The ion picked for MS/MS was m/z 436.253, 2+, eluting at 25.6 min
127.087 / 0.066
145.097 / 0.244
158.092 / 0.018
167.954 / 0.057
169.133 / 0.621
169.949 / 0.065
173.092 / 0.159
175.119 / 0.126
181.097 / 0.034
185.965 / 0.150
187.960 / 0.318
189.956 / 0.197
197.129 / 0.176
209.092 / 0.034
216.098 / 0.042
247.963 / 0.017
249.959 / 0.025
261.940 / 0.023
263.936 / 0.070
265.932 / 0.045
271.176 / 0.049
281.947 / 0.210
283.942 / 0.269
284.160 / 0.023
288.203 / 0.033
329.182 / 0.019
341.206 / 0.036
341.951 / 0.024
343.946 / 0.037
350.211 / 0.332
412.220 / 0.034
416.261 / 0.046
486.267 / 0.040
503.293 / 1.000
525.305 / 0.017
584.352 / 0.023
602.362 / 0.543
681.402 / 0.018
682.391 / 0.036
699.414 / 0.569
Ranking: {"ATPVSQIR": "near certain, 99%"}
Chemical formula: C37H66N12O12; Calculated mass: 870.4923 Da; Intensity explained: 72%; Bonds covered: 6 of 7; Precursor neutral mass: 870.491 Da; Stretches of unproven order: A1-T2
Peaks accounted for: 145.10 -> a2, 158.09 -> y1-NH3, 169.13 -> internal-PV-CO, 173.09 -> b2, 175.12 -> y1, 197.13 -> internal-PV, 216.10 -> internal-SQ, 271.18 -> y2-NH3, 284.16 -> internal-PVS, 288.20 -> y2, 329.18 -> internal-SQI, 341.21 -> y6-H2O 2+, 350.21 -> y6 2+, 412.22 -> internal-PVSQ, 416.26 -> y3, 486.27 -> y4-NH3, 503.29 -> y4, 525.31 -> internal-PVSQI, 584.35 -> y5-H2O, 602.36 -> y5, 681.40 -> y6-H2O, 682.39 -> y6-NH3, 699.41 -> y6

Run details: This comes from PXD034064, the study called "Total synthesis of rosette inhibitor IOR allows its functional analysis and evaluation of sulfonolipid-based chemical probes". Digestion protease: trypsin.